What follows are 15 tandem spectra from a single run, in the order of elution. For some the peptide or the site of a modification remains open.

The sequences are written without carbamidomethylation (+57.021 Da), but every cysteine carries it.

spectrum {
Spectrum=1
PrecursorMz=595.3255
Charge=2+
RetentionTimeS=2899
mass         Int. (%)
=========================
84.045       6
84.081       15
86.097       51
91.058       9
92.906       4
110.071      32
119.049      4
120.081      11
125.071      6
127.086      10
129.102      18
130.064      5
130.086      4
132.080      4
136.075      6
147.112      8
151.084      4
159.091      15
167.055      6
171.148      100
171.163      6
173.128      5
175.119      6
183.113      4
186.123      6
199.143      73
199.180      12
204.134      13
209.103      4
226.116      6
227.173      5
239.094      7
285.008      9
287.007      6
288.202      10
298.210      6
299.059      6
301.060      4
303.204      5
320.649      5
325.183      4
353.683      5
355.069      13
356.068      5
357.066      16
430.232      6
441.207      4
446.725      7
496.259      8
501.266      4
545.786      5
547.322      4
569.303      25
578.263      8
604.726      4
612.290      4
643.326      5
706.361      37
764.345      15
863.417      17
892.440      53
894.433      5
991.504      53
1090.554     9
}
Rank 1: no confident match

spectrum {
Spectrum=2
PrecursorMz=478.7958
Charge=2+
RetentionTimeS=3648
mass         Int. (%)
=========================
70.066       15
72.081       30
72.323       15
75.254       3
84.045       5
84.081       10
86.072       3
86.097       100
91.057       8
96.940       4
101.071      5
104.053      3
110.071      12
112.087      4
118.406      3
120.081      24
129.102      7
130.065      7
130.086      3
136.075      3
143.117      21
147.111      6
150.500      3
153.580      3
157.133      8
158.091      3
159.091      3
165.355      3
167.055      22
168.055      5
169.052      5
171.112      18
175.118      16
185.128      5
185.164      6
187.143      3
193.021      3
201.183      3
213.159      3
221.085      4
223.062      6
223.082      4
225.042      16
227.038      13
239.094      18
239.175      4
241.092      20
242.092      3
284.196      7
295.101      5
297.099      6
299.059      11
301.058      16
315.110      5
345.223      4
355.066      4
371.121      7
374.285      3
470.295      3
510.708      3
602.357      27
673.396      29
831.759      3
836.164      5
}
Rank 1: GLLAGSLLGR (0.65)
Explained peaks: 86.10 -> imm. L/I; 112.09 -> imm. R-17; 143.12 -> a2; 158.09 -> y1-17; 171.11 -> b2; 175.12 -> y1; 284.20 -> b3; 345.22 -> y3; 602.36 -> y6; 673.40 -> y7

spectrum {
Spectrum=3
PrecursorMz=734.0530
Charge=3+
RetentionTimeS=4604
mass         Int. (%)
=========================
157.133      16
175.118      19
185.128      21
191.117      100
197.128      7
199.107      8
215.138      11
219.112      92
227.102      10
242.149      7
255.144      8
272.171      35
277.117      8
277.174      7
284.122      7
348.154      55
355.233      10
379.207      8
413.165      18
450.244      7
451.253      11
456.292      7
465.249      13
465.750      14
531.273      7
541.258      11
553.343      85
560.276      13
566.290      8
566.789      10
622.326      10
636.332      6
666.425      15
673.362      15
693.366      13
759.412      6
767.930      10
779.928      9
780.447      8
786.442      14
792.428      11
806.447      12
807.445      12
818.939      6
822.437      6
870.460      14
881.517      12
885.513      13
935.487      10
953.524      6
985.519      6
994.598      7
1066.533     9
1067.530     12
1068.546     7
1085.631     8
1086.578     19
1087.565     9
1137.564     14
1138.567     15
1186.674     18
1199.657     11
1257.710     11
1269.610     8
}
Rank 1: LGAFLDALPSTHRWALEFR (0.35)
Explained peaks: 175.12 -> y1; 242.15 -> b3; 792.43 -> y13^2; 818.94 -> b15^2; 985.52 -> b10; 1086.58 -> b11

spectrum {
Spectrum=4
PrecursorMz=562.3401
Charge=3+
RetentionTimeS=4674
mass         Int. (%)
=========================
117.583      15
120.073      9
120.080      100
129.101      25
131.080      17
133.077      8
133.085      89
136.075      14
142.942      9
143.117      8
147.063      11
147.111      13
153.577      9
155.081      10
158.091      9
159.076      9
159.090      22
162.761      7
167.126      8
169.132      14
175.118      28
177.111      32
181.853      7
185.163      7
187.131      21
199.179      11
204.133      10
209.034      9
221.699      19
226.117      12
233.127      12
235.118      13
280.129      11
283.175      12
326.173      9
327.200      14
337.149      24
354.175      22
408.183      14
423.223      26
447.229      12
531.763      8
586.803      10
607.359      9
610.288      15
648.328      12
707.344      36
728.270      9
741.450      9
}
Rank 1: KDLLHLAVLLHDLGK (0.35)
Explained peaks: 129.10 -> y1-18; 147.11 -> y1; 204.13 -> y2; 226.12 -> b2-18; 607.36 -> b5; 741.45 -> b13^2

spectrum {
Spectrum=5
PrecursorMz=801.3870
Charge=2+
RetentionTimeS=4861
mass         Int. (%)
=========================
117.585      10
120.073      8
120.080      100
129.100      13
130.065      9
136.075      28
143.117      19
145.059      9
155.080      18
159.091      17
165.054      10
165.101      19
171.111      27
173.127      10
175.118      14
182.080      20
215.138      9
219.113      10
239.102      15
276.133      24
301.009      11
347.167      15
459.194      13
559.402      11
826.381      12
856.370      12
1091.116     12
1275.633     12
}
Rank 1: no confident match

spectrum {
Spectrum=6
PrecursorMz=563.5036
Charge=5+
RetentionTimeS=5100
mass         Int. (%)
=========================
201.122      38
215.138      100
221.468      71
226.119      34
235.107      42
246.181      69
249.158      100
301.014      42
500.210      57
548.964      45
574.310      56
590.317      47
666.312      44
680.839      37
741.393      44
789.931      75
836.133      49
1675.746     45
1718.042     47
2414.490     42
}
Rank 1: TLLYTAEKDTVAVLIRGDHEVNEVK (0.60)
Explained peaks: 215.14 -> b2; 246.18 -> y2; 741.39 -> y20^3; 789.93 -> y14^2

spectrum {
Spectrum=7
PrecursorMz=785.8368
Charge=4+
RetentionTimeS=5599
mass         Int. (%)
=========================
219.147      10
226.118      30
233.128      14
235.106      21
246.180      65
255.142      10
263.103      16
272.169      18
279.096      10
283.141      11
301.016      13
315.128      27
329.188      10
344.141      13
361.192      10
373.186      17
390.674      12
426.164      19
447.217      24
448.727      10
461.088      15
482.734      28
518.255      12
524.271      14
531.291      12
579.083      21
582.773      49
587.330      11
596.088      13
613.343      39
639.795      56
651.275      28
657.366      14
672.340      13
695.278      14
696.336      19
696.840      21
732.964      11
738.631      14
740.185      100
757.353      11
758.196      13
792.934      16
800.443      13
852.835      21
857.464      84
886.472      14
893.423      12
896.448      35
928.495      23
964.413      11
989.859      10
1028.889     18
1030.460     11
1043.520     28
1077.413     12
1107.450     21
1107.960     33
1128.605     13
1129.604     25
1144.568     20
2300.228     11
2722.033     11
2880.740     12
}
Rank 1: not identified

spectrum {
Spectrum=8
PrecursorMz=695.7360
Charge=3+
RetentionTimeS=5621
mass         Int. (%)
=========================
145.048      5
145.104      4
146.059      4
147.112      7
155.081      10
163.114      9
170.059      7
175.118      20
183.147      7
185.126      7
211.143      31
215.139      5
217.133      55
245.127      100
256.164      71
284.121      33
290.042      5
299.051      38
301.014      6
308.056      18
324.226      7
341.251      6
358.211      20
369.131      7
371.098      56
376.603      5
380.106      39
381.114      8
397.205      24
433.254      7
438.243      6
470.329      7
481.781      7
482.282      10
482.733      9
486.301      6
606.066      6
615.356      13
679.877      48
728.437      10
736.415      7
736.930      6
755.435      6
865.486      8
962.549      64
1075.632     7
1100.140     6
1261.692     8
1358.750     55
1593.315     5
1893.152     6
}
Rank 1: unidentified
Part of the spectrum fits: AAILPFIPGELPHLAQAVAR, charge 3, m/z 695.40; its peaks: 175.12 -> y1; 256.16 -> b3; 615.36 -> y6; 728.44 -> y7; 962.55 -> y9; 1075.63 -> y10; 1358.75 -> y13

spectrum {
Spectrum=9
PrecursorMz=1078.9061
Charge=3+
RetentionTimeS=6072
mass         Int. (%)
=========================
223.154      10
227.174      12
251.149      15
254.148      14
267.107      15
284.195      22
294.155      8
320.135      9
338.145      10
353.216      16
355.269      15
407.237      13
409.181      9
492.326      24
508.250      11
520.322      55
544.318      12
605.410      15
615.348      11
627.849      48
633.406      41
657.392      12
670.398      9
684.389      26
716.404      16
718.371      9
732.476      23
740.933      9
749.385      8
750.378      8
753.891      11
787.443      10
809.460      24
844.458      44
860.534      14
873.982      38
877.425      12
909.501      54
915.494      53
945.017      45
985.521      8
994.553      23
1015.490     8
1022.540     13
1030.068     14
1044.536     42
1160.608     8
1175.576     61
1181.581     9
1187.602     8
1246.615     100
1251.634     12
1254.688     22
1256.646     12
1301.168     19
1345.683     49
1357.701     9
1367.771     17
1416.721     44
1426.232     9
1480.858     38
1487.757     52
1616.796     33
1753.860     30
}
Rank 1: no confident match

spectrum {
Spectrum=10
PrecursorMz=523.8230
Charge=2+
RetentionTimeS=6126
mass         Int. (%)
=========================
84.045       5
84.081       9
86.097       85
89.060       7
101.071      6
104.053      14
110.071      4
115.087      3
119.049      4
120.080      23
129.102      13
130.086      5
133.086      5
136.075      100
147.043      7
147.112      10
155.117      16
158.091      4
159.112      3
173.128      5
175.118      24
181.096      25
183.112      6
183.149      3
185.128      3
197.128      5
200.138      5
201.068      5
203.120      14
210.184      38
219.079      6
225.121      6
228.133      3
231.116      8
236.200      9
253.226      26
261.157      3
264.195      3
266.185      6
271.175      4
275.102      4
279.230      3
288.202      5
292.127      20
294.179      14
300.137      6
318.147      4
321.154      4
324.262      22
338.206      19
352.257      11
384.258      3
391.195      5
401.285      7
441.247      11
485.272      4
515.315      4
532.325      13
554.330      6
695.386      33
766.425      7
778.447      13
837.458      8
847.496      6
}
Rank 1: KATLTFPLR (0.35)
Explained peaks: 84.08 -> imm. K-17; 86.10 -> imm. L/I; 120.08 -> imm. F; 158.09 -> y1-17; 175.12 -> y1; 183.11 -> b2-17; 200.14 -> b2; 271.18 -> y2-17; 288.20 -> y2; 515.32 -> b5; 532.33 -> y4; 847.50 -> y7

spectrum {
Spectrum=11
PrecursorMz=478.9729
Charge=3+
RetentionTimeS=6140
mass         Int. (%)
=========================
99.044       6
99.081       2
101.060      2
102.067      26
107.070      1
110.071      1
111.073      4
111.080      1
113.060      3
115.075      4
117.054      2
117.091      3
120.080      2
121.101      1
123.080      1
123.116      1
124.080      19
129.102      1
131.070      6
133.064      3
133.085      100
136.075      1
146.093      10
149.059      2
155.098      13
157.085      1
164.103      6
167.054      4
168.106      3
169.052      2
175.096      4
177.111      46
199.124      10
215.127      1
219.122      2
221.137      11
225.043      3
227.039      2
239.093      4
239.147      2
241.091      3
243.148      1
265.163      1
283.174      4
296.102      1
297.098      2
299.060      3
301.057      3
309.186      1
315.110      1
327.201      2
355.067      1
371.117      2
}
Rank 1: unassigned

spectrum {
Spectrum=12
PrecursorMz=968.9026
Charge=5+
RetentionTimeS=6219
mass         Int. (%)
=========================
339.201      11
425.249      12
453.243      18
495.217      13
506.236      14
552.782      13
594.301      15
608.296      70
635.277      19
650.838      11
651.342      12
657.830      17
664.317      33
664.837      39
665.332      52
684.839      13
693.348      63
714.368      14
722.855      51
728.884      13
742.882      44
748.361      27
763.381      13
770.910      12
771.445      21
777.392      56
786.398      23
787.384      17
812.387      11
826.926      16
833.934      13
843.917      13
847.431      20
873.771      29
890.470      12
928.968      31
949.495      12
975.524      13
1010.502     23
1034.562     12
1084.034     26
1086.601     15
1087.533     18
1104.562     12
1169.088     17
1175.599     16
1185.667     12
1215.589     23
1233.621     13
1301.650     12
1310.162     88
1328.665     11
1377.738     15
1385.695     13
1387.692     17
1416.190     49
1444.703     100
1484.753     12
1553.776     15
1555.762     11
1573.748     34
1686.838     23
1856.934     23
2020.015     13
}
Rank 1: not identified

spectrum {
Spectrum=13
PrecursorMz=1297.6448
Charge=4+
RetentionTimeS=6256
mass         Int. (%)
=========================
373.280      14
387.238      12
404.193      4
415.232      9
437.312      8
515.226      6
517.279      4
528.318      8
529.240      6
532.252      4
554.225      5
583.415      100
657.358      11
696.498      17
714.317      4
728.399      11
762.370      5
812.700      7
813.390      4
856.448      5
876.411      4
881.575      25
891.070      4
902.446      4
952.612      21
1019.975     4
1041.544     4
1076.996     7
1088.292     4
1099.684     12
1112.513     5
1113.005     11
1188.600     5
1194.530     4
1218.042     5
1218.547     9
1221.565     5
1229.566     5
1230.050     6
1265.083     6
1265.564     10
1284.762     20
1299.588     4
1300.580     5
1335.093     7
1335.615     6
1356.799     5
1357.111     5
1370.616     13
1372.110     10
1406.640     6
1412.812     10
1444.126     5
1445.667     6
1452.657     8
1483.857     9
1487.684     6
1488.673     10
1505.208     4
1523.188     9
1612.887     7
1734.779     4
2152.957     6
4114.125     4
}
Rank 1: no peptide assigned

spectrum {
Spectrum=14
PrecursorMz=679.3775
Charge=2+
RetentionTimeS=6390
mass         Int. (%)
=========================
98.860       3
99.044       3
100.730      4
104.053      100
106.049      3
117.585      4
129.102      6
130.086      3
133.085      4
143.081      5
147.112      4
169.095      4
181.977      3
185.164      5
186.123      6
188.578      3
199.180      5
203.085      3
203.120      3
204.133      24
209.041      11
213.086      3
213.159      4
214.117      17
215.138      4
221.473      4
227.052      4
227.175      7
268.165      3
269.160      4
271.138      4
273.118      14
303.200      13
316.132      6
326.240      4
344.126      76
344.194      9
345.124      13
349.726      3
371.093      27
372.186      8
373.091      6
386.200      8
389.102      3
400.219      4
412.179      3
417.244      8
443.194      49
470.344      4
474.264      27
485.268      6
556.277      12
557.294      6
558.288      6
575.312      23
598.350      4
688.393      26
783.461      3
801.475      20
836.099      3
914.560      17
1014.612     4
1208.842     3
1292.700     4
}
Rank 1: ILSQDEIDALLK (0.30)
Explained peaks: 129.10 -> y1-18; 130.09 -> y1-17; 147.11 -> y1; 199.18 -> a2; 227.18 -> b2; 557.29 -> b5; 783.46 -> y7-18; 801.48 -> y7
Likely co-fragmented peptide: AAAMVLIITGNVGK, charge 2, m/z 679.39; its peaks: 143.08 -> b2; 204.13 -> y2; 214.12 -> b3; 303.20 -> y3; 417.24 -> y4; 474.26 -> y5; 575.31 -> y6

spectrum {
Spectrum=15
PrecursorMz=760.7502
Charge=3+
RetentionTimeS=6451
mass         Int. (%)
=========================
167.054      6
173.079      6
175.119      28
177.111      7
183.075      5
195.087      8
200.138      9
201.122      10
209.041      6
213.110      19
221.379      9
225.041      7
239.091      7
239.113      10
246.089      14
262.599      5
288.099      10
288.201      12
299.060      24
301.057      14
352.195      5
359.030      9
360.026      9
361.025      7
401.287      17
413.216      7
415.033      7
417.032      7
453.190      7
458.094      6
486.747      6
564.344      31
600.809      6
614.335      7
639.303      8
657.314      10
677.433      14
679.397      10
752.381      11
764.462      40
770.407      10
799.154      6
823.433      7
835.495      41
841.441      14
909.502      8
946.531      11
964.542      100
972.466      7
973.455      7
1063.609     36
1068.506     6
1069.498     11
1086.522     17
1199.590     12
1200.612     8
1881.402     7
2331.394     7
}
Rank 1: no reliable match

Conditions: Sample source (organism): Nitrospira moscoviensis. Experimental condition: run type: fraction series; strain: M-1; genome: NZ_CP011801.1; material: cells; medium: NOB mineral salts medium with nitrite; setting: membrane bioreactor, steady state; extract: soluble protein fraction, high pH reversed-phase fractionated; fraction: high pH fraction 8. Proteins were proteolysed with trypsin. Tandem mass spectra were obtained on Q Exactive.